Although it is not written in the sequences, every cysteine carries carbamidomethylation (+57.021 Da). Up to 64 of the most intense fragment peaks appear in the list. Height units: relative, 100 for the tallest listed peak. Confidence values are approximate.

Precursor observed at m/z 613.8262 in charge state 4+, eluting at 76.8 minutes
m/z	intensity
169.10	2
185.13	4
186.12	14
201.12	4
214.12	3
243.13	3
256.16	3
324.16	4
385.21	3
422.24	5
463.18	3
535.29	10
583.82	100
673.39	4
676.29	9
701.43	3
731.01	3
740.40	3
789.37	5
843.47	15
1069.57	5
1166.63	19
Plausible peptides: {"NVFDEAILAALEPPEPK(gg)K(gg)SR": 0.40, "something unlisted": 0.60}
Measured neutral mass: 2451.276 Da
Fragment matches:
m/z 583.82: y8(2+)
m/z 1166.63: y8
m/z 186.12: a2
m/z 535.29: y7(2+)
m/z 676.29: b6
m/z 1069.57: y7
m/z 422.24: y5(2+)
m/z 789.37: b7
m/z 185.13: AI internal
m/z 324.16: EPP internal
m/z 740.40: y11(2+)
m/z 463.18: FDEA internal
m/z 243.13: LE internal
m/z 256.16: LAA internal
m/z 385.21: AALE internal
m/z 214.12: b2

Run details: The sample was taken from Mus musculus. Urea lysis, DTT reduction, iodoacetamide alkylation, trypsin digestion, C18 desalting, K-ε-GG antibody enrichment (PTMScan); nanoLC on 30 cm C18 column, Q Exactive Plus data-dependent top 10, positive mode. Enzyme: trypsin. The method of fragmentation was HCD.